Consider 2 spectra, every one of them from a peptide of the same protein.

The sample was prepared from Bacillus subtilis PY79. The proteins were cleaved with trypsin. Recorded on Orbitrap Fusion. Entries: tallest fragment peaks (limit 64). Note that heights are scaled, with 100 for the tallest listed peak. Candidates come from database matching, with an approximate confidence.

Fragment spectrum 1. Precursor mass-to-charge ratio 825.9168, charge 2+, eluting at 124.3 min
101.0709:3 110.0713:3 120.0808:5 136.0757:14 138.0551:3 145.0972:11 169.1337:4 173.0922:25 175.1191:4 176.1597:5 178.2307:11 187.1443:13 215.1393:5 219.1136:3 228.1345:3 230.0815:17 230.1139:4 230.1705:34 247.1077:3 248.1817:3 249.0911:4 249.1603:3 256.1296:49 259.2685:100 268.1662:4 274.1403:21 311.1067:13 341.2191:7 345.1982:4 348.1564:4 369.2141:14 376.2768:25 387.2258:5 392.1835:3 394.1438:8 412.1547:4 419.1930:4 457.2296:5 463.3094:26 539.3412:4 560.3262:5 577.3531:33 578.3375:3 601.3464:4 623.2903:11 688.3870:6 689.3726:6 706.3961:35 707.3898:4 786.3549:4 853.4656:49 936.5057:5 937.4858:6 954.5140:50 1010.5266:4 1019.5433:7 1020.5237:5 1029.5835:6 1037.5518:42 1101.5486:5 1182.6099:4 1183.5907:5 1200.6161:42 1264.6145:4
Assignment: TATIYM[Oxidation]TFENSK[TMT6plex]
Conf.: near certain, 99%
Labelled peaks:
101.0709 3 unassigned
110.0713 3 unassigned
120.0808 5 F immonium
136.0757 14 Y immonium
138.0551 3 unassigned
145.0972 11 a2
169.1337 4 unassigned
173.0922 25 b2
175.1191 4 unassigned
176.1597 5 unassigned
178.2307 11 unassigned
187.1443 13 int(TI-28)
215.1393 5 int(TI)
219.1136 3 unassigned
228.1345 3 unassigned
230.0815 17 unassigned
230.1139 4 unassigned
230.1705 34 cleaved tag
247.1077 3 unassigned
248.1817 3 unassigned
249.0911 4 int(M[Oxidation]T)
249.1603 3 unassigned
256.1296 49 b3-18
259.2685 100 unassigned
268.1662 4 unassigned
274.1403 21 b3
311.1067 13 int(YM[Oxidation])
341.2191 7 unassigned
345.1982 4 unassigned
348.1564 4 unassigned
369.2141 14 b4-18
376.2768 25 y1
387.2258 5 b4
392.1835 3 unassigned
394.1438 8 int(YM[Oxidation]T-18)
412.1547 4 int(YM[Oxidation]T)
419.1930 4 unassigned
457.2296 5 unassigned
463.3094 26 y2
539.3412 4 unassigned
560.3262 5 y3-17
577.3531 33 y3
578.3375 3 unassigned
601.3464 4 unassigned
623.2903 11 unassigned
688.3870 6 y4-18
689.3726 6 y4-17
706.3961 35 y4
707.3898 4 unassigned
786.3549 4 unassigned
853.4656 49 y5
936.5057 5 y6-18
937.4858 6 y6-17
954.5140 50 y6
1010.5266 4 unassigned
1019.5433 7 unassigned
1020.5237 5 unassigned
1029.5835 6 unassigned
1037.5518 42 y7-64
1101.5486 5 y7
1182.6099 4 unassigned
1183.5907 5 unassigned
1200.6161 42 y8-64
1264.6145 4 y8

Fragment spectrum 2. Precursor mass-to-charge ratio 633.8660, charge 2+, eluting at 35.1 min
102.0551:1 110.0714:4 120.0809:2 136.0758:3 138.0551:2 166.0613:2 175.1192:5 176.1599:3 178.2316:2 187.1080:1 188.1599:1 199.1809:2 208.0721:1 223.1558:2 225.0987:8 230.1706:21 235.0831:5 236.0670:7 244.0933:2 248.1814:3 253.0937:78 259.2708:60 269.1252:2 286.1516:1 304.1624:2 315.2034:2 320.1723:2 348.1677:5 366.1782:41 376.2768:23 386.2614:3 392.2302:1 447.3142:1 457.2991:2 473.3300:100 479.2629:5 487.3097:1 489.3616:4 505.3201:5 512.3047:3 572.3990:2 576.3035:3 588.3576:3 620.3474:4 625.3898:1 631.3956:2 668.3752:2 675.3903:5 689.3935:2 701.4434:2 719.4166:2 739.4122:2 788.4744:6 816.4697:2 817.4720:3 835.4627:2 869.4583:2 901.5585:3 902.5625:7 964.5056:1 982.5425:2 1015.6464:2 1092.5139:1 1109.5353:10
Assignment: DHIIISDPK[TMT6plex]
Conf.: near certain, 99%
Labelled peaks:
102.0551 1 unassigned
110.0714 4 H immonium
120.0809 2 unassigned
136.0758 3 unassigned
138.0551 2 unassigned
166.0613 2 unassigned
175.1192 5 unassigned
176.1599 3 unassigned
178.2316 2 unassigned
187.1080 1 unassigned
188.1599 1 unassigned
199.1809 2 unassigned
208.0721 1 unassigned
223.1558 2 unassigned
225.0987 8 a2
230.1706 21 cleaved tag
235.0831 5 b2-18
236.0670 7 unassigned
244.0933 2 unassigned
248.1814 3 unassigned
253.0937 78 b2
259.2708 60 unassigned
269.1252 2 unassigned
286.1516 1 unassigned
304.1624 2 unassigned
315.2034 2 unassigned
320.1723 2 unassigned
348.1677 5 b3-18
366.1782 41 b3
376.2768 23 y1
386.2614 3 unassigned
392.2302 1 unassigned
447.3142 1 unassigned
457.2991 2 unassigned
473.3300 100 y2
479.2629 5 b4
487.3097 1 unassigned
489.3616 4 unassigned
505.3201 5 unassigned
512.3047 3 unassigned
572.3990 2 unassigned
576.3035 3 unassigned
588.3576 3 y3
620.3474 4 unassigned
625.3898 1 unassigned
631.3956 2 unassigned
668.3752 2 unassigned
675.3903 5 y4
689.3935 2 unassigned
701.4434 2 unassigned
719.4166 2 unassigned
739.4122 2 unassigned
788.4744 6 y5
816.4697 2 unassigned
817.4720 3 unassigned
835.4627 2 unassigned
869.4583 2 unassigned
901.5585 3 y6
902.5625 7 unassigned
964.5056 1 unassigned
982.5425 2 unassigned
1015.6464 2 unassigned
1092.5139 1 unassigned
1109.5353 10 unassigned

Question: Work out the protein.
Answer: Spore coat protein GerQ (gerQ, P39620).

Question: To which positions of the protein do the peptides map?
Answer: TATIYMTFENSK (110-121), DHIIISDPK (138-146).

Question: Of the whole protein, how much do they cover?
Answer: Coverage = 21/181 residues = 12%.